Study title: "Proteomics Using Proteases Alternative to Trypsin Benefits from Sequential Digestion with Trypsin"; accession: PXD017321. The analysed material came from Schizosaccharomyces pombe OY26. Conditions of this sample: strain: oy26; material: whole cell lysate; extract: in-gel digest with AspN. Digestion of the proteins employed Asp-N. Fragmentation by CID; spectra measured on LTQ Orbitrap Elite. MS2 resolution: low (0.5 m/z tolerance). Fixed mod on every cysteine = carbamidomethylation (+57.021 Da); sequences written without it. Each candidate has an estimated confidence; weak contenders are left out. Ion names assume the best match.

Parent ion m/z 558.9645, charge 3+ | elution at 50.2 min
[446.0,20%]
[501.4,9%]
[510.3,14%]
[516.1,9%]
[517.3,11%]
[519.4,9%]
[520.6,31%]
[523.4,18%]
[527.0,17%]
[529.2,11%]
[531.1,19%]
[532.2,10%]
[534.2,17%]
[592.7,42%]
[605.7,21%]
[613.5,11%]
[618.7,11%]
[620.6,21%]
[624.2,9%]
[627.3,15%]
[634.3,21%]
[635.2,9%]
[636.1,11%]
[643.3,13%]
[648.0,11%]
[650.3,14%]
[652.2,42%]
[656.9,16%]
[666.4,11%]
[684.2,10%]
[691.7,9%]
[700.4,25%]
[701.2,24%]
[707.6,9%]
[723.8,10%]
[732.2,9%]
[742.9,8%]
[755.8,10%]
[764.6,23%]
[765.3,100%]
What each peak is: y13 3+ = 520.6; b10 2+ = 592.7; b11 2+ = 636.1; b12 2+ or y6-H2O = 700.4; b6 = 732.2; b13 2+ = 765.3
Rank 1: DARNFKKPILSEEQ
Assignment confidence: probable
Calculated mass: 1673.8737 Da | Error: -1.2 ppm | Backbone bonds with an ion: 5 of 13 | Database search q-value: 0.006 | Order not shown by the fragments: A2-K6, K7-L10